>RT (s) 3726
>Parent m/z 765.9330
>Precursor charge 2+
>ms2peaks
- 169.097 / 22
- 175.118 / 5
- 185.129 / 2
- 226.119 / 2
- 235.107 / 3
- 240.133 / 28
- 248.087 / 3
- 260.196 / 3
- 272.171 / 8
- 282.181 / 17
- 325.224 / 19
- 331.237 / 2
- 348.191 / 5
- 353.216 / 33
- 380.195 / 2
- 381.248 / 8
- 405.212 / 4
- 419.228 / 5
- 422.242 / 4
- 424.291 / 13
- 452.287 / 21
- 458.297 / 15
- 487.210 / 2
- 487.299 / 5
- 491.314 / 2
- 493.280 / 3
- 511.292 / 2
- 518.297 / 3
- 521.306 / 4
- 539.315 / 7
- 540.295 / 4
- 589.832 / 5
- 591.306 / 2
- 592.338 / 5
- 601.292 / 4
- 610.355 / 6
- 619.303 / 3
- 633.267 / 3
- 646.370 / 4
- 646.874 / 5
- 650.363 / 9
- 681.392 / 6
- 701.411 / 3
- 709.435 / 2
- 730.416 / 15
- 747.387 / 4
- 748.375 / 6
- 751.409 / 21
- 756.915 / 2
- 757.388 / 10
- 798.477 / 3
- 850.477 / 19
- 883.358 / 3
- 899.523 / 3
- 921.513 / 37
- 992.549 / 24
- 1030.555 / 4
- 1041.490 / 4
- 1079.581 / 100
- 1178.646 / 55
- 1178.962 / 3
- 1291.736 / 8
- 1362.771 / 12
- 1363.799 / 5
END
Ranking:
#1 APALVSAAVTYSKPR | 99%
Precursor mass error: -3.3 ppm
Bond coverage: 13 of 14
Residues the ladder does not order: S12-K13
Interpreted peaks:
- y1, 175.12
- y2, 272.17
- y4, 487.30
- y5, 650.36
- y6, 751.41
- y7, 850.48
- y8, 921.51
- y9, 992.55
- y10, 1079.58
- y10 2+, 540.30
- y11, 1178.65
- y11 2+, 589.83
- y12, 1291.74
- y12 2+, 646.37
- y13, 1362.77
- y14 2+, 730.42
- b2, 169.10
- b3, 240.13
- b4, 353.22
- b5, 452.29
- b6, 539.32
- b7, 610.36
- b8, 681.39
- b6-H2O, 521.31
- b7-H2O, 592.34
- a4, 325.22
- a5, 424.29
- AL internal, 185.13
- PAL internal, 282.18
- PALV internal, 381.25
- y12 2+ M+1, 646.87

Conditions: Species: Cricetulus griseus. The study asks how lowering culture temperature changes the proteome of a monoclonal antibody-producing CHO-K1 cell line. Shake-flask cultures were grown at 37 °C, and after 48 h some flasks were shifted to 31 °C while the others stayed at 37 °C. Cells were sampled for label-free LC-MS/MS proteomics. The sample: strain: CHO-K1 (monoclonal antibody producing); material: cells; medium: SFM-II; treatment: 37 °C (no shift). Protein cleavage by trypsin. Recorded with HCD fragmentation (instrument: Orbitrap Eclipse).